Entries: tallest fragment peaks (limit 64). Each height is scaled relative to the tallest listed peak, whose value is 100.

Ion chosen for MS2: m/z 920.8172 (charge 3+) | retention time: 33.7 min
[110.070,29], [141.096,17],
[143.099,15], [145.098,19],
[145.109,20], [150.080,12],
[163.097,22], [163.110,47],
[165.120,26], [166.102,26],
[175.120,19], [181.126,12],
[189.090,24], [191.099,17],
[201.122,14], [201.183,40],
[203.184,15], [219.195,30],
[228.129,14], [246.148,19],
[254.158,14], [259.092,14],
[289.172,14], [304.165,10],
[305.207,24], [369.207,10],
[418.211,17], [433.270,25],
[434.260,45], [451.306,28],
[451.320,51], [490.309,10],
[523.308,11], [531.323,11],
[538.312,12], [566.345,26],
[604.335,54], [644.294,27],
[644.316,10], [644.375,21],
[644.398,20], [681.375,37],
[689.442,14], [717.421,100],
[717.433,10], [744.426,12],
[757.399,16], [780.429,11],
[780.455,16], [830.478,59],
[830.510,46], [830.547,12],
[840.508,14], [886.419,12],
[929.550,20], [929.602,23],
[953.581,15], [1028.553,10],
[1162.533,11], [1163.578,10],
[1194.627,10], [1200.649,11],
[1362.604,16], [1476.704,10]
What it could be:
1. [iTRAQ8plex]-QGNLLVTDLDSTNGTFVDDK[iTRAQ8plex] (90%)
Elemental formula: C105[13C]14H194N30[15N]2O42; Mass error: -5.1 ppm; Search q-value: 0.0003; Order taken from the database: G2-N3, V6-G14, T15-F16
Matched peaks:
717.42	b4
604.34	b3
451.32	y1
830.51	b5
681.38	y3
566.35	y2
433.27	b1
780.43	y4
1028.55	y6

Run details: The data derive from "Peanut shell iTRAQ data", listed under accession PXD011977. The sample was sourced from Arachis hypogaea. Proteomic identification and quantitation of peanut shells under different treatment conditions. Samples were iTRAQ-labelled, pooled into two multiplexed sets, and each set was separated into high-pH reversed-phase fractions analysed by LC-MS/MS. Sample details: run type: fraction series; material: shell; extract: high-pH reversed-phase peptide fraction; itraq channels: mixed treatment conditions. The enzyme used for digestion was trypsin. Acquisition was done on TripleTOF 5600.